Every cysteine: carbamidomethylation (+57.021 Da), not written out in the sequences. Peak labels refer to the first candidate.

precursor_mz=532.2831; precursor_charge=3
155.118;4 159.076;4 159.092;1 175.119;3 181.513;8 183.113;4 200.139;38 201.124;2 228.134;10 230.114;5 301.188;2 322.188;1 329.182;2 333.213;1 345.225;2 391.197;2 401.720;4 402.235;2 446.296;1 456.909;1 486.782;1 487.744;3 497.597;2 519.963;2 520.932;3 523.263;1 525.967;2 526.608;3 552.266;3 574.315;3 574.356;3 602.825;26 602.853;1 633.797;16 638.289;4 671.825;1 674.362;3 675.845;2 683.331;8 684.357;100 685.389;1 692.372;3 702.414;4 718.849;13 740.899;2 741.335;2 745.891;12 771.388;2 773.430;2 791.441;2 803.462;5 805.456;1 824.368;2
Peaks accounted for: 175.119 (y1 +R), 322.188 (y2 +F), 805.456 (y6), 574.315 (y9(2+) +GER), 602.825 (y10(2+) +G), 684.357 (y11(2+) +Y), 740.899 (y12(2+) +I), 228.134 (b2 +NI), 391.197 (b3 +Y), 675.845 (y11-17(2+)), 200.139 (a2), 526.608 (precursor-17(3+))
Peptide candidates:
  NIYGGERQEILFR - very high, 99%
Molecular formula: C71H111N21O21
Precursor mass error: +0.7 ppm
Backbone bonds with an ion: 7 of 12
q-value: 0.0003
Observed mass: 1593.827 Da
Order not fixed by the main ion series: G5-R7, Q8-L11

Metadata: Material from Chlamydomonas reinhardtii was analysed. The sample: strain: CC-4422 (dhc1b-3, mt+); genotype: dhc1b-3 temperature-sensitive dynein-2 heavy chain mutant; material: cilia; treatment: 34 °C for 10 hours, in situ DSSO cross-linking; medium: Tris-acetate-phosphate (TAP); extract: DSSO cross-linked peptides, size exclusion chromatography fraction; fraction: SEC B12. Digested with trypsin. Mass spectrometer used: Orbitrap Eclipse.